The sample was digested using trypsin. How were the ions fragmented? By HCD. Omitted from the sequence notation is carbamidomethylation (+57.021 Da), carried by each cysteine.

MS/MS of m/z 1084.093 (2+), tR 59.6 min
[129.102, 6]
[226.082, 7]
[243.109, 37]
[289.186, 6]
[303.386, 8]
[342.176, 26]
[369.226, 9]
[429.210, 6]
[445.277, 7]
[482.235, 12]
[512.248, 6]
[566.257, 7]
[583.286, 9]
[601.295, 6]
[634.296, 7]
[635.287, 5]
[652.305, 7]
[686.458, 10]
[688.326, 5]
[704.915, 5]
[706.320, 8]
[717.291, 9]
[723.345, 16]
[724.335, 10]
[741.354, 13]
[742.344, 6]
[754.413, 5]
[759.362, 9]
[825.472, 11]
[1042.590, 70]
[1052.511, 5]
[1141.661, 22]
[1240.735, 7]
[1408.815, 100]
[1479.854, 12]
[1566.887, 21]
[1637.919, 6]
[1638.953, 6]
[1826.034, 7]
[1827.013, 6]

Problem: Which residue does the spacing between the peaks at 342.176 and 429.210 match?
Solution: The separation is 87.034, consistent with serine (S) at residue mass 87.032.

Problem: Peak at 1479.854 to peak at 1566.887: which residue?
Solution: The gap equals 87.033 and corresponds to serine (S), which has a residue mass of 87.032.

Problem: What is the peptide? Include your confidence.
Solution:
1) NQVSTASAPAVVPSGDKIGVAAK (confidence 99%)

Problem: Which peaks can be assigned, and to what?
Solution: 1408.815: y15 | 1042.590: y11 | 243.109: b2 | 342.176: b3 | 1141.661: y12 | 1566.887: y17 | 741.354: b8-H2O | 1479.854: y16 | 686.458: y7 | 759.362: b8 | 583.286: b6-H2O | 445.277: y5 | 1240.735: y13 | 226.082: b2-NH3 | 289.186: y3 | 129.102: y1-H2O | 1637.919: y18 | 512.248: b5-H2O | 429.210: b4 | 742.344: b8-NH3 | 601.295: b6 | 688.326: b7 | 704.915: y15++

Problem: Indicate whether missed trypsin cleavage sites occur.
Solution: 1 altogether: after K17.

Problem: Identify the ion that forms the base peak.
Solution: The ion y15 gives the peak at m/z 1408.815; it corresponds to the last 15 residues (PAVVPSGDKIGVAAK), charge 1+.

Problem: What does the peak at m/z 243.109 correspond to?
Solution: m/z 243.109 corresponds to b2, i.e. the first 2 residues (NQ), charge 1+.

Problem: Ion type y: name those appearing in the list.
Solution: y3, y5, y7, y11, y12, y13, y15, y16, y17 and y18.